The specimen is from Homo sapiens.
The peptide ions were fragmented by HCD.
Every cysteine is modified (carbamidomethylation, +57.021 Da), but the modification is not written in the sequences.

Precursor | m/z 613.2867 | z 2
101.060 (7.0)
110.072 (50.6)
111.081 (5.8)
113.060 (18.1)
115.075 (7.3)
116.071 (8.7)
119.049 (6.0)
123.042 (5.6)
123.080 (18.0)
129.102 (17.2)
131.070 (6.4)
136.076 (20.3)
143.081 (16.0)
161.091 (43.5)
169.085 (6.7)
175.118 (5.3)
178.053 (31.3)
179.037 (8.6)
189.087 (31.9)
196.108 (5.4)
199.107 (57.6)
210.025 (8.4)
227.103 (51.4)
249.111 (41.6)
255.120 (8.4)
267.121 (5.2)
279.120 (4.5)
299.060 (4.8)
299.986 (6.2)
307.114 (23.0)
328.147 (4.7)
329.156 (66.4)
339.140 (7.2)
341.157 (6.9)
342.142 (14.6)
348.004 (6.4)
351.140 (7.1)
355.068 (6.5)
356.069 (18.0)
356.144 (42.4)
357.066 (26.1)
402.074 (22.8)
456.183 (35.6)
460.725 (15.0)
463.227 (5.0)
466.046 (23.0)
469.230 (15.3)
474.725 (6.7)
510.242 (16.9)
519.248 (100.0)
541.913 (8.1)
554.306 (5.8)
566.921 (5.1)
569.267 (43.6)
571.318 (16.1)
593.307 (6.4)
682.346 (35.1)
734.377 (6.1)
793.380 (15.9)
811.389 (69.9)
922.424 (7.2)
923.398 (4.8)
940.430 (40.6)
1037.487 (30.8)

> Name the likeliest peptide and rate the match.
1. TSPEELLNDHA (almost certain)

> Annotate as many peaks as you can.
mz,ion
519.248,y9^2
811.389,y7
199.107,int. PE-CO
227.103,int. PE
110.072,imm(H)
569.267,y5
161.091,a2
356.144,int. PEE
940.430,y8
456.183,y4
682.346,y6
189.087,b2
1037.487,y9
510.242,y9-H2O^2
793.380,y7-H2O
469.230,int. PEEL
342.142,y3
922.424,y8-H2O